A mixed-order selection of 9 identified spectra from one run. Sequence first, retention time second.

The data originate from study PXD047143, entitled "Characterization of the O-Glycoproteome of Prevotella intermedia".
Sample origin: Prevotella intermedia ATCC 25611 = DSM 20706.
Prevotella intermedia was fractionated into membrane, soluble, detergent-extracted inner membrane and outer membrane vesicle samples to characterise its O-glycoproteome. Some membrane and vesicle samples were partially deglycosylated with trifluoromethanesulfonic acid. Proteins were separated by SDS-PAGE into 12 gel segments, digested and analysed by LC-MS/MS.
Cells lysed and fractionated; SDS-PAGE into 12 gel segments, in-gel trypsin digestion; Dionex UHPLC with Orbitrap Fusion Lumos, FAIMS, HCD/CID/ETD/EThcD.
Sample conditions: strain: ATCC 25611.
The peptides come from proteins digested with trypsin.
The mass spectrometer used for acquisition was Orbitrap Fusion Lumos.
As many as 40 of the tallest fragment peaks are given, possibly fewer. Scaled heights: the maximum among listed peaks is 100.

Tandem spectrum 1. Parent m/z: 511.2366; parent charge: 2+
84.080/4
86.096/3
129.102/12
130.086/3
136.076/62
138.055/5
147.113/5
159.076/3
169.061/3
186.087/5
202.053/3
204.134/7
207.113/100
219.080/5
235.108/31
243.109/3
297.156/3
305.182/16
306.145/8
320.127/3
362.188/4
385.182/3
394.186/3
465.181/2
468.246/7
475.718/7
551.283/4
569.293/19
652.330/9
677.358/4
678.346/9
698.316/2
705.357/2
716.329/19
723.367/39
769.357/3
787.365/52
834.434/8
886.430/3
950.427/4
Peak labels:
207.113 a2
136.076 imm Y
787.365 y7
723.367 y7-CH4SO
235.108 b2
569.293 y5
716.329 y6
305.182 y3
129.102 y1-H2O
652.330 y6-CH4SO
306.145 b3
468.246 y4
204.134 y2
475.718 y8^2
147.113 y1
219.080 internal AM(ox)
84.080 imm K-NH3
362.188 y7-CH4SO^2
950.427 y8
551.283 y5-H2O
159.076 internal TG
385.182 y7-H2O^2
130.086 y1-NH3
394.186 y7^2
320.127 internal AM(ox)T
769.357 y7-H2O
886.430 y8-CH4SO
698.316 y6-H2O
Best match: AYAM(ox)TYTGK
Estimated confidence: high
Recorded at 20.6 min

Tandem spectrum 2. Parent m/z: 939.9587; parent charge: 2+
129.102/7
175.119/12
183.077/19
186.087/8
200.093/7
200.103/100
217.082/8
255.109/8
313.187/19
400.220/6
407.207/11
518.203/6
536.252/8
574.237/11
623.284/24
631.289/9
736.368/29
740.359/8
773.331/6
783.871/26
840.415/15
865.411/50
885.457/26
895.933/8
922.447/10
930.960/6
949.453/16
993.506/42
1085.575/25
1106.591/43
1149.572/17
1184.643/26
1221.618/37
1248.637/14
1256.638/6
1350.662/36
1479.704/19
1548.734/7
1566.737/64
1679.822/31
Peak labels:
200.103 b2
1566.737 y13
865.411 y7
1106.591 y9
993.506 y8
1221.618 y10
1350.662 y11
1679.822 y14
736.368 y6
783.871 y13^2
623.284 y5
183.077 b2-NH3
1479.704 y12
313.187 b3
840.415 y14^2
175.119 y1
407.207 y3
217.082 internal SE
895.933 y15-NH3^2
536.252 y4
740.359 y12^2
1548.734 y13-H2O
773.331 b7
930.960 precursor-H2O^2
1256.638 b11
400.220 b4
Best match: AQISEEDLKELSETMR
Estimated confidence: high
Probable co-eluting peptide: NASMNIVSIGQGGLGM(ox)GTR [z=2] - b2 186.087, b5 518.203, b6 631.289, y10 949.453, y12 1149.572, y13 1248.637
Recorded at 39.4 min

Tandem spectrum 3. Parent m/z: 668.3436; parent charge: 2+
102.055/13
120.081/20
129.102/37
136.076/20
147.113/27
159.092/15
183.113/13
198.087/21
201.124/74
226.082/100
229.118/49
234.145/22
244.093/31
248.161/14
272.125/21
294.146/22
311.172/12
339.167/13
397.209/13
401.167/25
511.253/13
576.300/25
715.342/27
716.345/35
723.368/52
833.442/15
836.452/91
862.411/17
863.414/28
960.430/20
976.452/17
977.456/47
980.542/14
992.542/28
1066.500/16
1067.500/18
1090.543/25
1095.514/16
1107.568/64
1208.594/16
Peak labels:
836.452 y7
201.124 a2
1107.568 y10
723.368 y6
229.118 b2
129.102 y1-H2O
992.542 y9
147.113 y1
576.300 y5
401.167 b4
1090.543 y10-NH3
272.125 internal DGV
120.081 imm F
248.161 y2
102.055 imm E
Best match: VEDGVLFNDVTK
Estimated confidence: high
Recorded at 37.7 min

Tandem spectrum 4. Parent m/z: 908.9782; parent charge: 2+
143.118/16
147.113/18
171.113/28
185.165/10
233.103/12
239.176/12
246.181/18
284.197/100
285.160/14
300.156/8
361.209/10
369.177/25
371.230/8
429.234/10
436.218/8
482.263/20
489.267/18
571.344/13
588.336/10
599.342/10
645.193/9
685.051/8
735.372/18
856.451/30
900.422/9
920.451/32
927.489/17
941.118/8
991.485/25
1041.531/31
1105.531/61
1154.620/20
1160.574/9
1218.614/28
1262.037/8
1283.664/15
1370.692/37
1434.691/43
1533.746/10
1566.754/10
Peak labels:
284.197 b3
1105.531 y10
1434.691 y13
1370.692 y13-CH4SO
920.451 y8
1041.531 y10-CH4SO
856.451 y8-CH4SO
1218.614 y11
171.113 b2
991.485 y9
1154.620 y11-CH4SO
147.113 y1
735.372 y6
489.267 y4
246.181 y2
927.489 y9-CH4SO
143.118 a2
1283.664 y12-CH4SO
571.344 a6
361.209 y3
588.336 y5
1533.746 y14
599.342 b6
429.234 internal LVSE
Best match: GILVSEINAGQM(ox)VQDVK
Estimated confidence: high
Recorded at 38.4 min

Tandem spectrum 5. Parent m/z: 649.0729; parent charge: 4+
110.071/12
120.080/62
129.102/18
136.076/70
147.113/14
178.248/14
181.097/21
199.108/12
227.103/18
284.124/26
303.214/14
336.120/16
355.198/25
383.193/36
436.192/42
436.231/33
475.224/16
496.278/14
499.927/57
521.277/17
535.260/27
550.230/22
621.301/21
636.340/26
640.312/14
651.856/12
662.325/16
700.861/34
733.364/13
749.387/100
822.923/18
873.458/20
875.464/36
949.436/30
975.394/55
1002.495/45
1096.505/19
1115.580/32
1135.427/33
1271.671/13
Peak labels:
749.387 y13^2
120.080 imm F
499.927 y13^3
1002.495 y8
383.193 internal PEGV
700.861 y12^2
436.231 b4
1115.580 y9
949.436 b9
636.340 y11^2
284.124 internal PEG
873.458 y7
1096.505 b10
129.102 y1-H2O
822.923 y14^2
227.103 internal PE
475.224 b9^2
662.325 b6
303.214 y2
147.113 y1
496.278 internal PEGVI
733.364 b7
1271.671 y11
199.108 internal PE-CO
110.071 imm H
Best match: LNHAPEATDFPEGVIELNNNDRK
Estimated confidence: high
Recorded at 35.2 min

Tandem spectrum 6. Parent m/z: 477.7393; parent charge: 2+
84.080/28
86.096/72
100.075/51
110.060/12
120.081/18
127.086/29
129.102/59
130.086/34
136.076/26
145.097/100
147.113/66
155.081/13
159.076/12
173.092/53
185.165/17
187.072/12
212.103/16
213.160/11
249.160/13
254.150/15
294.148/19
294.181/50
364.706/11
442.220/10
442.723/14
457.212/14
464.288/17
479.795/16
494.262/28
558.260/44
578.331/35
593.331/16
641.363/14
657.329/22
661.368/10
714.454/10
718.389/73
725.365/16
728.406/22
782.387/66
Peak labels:
145.097 a2
718.389 y7-CH4SO
86.096 imm L/I
782.387 y7
147.113 y1
129.102 y1-H2O
173.092 b2
294.181 y2
578.331 y5
130.086 y1-NH3
84.080 imm K-NH3
120.081 imm F
464.288 y4
212.103 b3-H2O
725.365 y6
155.081 b2-H2O
159.076 internal TG
442.220 y8^2
661.368 y6-CH4SO
Best match: ATGM(ox)NGLFK
Estimated confidence: high
Recorded at 24.3 min

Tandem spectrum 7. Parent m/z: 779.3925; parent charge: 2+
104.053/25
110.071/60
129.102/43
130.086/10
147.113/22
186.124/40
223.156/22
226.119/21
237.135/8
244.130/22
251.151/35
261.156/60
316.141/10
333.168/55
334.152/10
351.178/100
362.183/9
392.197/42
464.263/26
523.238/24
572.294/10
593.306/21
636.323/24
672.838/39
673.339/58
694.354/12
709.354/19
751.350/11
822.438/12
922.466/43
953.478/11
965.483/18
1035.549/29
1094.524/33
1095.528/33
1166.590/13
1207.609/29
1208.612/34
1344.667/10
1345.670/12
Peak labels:
351.178 b3
261.156 y2
110.071 imm H
673.339 y11^2+i
333.168 b3-H2O
922.466 b8
129.102 y1-H2O
392.197 y3
186.124 a2
672.838 y11^2
251.151 internal HL
1208.612 y10+i
1094.524 y9
1095.528 y9+i
1207.609 y10
1035.549 b9
464.263 b4
104.053 imm M
636.323 y5
523.238 y4
244.130 y2-NH3
223.156 internal HL-CO
147.113 y1
593.306 b5
965.483 y8
1166.590 b10
1345.670 y11+i
694.354 b6
751.350 y6
334.152 b3-NH3
130.086 y1-NH3
1344.667 y11
237.135 internal VH
Best match: NVHLETLDLMMNK
Estimated confidence: high
Recorded at 39.3 min

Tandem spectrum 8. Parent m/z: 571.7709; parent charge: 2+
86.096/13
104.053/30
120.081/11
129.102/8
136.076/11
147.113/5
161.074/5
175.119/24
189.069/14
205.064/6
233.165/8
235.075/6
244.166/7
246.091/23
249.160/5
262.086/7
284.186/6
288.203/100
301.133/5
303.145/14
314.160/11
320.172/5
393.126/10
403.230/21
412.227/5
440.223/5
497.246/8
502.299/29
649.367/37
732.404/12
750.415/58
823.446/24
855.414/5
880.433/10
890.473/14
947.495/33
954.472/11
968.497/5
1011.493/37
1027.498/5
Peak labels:
288.203 y2
750.415 y6
649.367 y5
1011.493 y9
947.495 y9-CH4SO
104.053 imm M
502.299 y4
175.119 y1
246.091 b3
403.230 y3
189.069 b2
890.473 y8-CH4SO
86.096 imm L/I
732.404 y6-H2O
954.472 y8
120.081 imm F
393.126 b4
497.246 y9-H2O^2
262.086 internal GGM(ox)
205.064 internal GM(ox)
440.223 y7-H2O^2
161.074 a2
Best match: MGGM(ox)TFVDLR
Estimated confidence: high
Recorded at 34.6 min

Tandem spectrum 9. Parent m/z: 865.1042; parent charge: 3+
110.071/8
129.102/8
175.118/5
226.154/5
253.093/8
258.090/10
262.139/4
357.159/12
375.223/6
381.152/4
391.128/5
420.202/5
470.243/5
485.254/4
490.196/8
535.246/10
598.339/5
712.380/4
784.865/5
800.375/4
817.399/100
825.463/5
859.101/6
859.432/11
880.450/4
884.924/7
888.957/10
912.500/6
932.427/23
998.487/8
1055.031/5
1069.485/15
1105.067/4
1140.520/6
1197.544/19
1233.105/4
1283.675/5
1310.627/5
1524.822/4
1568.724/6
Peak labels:
817.399 y7
932.427 y8
1197.544 y11
1069.485 y9
357.159 internal PC(cam)V
859.432 precursor-NH3^3
258.090 internal PC(cam)
535.246 y9^2
888.957 b17^2
110.071 imm H
253.093 internal HD
998.487 y19^2
884.924 y17^2
1140.520 y10
1568.724 y15
912.500 b8
859.101 precursor-H2O^3
784.865 y15^2
1283.675 b12
420.202 y3
226.154 b2
1055.031 y20^2
598.339 b5
175.118 y1
825.463 b7
470.243 internal PC(cam)VI
1310.627 y12
800.375 y7-NH3
1524.822 b15
485.254 b4
712.380 b6
381.152 internal GAHD
880.450 b17-NH3^2
1233.105 y23^2
Best match: KPC(cam)VINLSLGSNLGAHDPNSVMNR
Estimated confidence: high
Recorded at 36.3 min